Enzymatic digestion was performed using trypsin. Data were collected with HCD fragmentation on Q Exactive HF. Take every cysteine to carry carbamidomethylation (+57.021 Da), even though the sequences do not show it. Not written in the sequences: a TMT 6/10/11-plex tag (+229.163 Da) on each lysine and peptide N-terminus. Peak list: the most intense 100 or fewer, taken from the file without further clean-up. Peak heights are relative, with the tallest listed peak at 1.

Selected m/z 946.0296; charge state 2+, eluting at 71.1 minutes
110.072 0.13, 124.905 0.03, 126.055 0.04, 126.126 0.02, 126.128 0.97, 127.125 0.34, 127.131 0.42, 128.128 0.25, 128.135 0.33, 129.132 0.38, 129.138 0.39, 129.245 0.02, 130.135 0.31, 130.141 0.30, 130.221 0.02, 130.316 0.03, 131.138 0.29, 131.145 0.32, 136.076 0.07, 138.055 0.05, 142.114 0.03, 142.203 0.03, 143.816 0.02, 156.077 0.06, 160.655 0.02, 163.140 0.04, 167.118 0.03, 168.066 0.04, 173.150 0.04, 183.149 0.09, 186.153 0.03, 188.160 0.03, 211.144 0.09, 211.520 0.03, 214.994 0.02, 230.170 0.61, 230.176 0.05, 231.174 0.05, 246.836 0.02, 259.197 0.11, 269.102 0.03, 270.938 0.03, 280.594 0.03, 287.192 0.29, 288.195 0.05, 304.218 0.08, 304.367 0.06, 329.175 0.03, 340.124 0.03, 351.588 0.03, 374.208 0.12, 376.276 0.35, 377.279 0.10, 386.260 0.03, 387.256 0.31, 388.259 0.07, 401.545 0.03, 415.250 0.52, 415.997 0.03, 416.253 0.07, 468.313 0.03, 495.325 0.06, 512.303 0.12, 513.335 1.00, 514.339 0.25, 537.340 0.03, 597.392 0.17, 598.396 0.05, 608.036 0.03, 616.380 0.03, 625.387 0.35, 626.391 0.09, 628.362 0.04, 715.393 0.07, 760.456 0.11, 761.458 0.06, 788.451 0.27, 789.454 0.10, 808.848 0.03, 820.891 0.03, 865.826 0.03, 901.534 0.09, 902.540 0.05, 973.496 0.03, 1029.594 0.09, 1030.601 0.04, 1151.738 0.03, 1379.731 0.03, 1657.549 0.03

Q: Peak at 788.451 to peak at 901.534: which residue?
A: The gap is 113.083, which matches leucine or isoleucine (L/I), residue mass 113.084.

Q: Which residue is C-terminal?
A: Lysine, symbol K.

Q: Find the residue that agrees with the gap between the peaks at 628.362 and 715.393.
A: The peaks are 87.031 apart, matching serine (S) with residue mass 87.032.

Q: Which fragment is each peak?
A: 376.276 y1 +K, 513.335 y2 +H, 628.362 y3 +N[+0.9840], 715.393 y4 +S, 287.192 b1 +G, 415.250 b2 +Q, 512.303 b3 +P, 625.387 b4 +I, 788.451 b5 +Y, 901.534 b6 +I, 1029.594 b7 +Q, 495.325 y2-H2O, 973.496 y6-NH3, 259.197 a1, 387.256 a2, 597.392 a4, 760.456 a5, 183.149 PI-CO internal, 211.144 PI internal, 340.124 SN[+0.9840]H internal, 374.208 PIY internal, 110.072 Imm-H, 136.076 Imm-Y, 230.170 whole tag, 126.126 reporter ion, 126.128 reporter ion, 127.125 reporter ion, 127.131 reporter ion, 128.128 reporter ion, 128.135 reporter ion, 129.132 reporter ion, 129.138 reporter ion, 130.135 reporter ion, 130.141 reporter ion, 131.138 reporter ion, 131.145 reporter ion, 231.174 whole tag isotope, 288.195 b1 isotope, 377.279 y1 isotope, 388.259 a2 isotope, 416.253 b2 isotope, 514.339 y2 isotope, 598.396 a4 isotope, 626.391 b4 isotope, 761.458 a5 isotope, 789.454 b5 isotope, 902.540 b6 isotope, 1030.601 b7 isotope

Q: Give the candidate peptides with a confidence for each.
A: {"GQPIYIQFSN[+0.9840]HK": "99%"}

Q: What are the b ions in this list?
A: b1, b2, b3, b4, b5, b6 and b7.

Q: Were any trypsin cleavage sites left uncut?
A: Missed cleavages: none.

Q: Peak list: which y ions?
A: y1, y2, y3 and y4.

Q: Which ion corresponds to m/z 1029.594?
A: m/z 1029.594 represents b7, namely the first 7 residues (GQPIYIQ), charge 1+.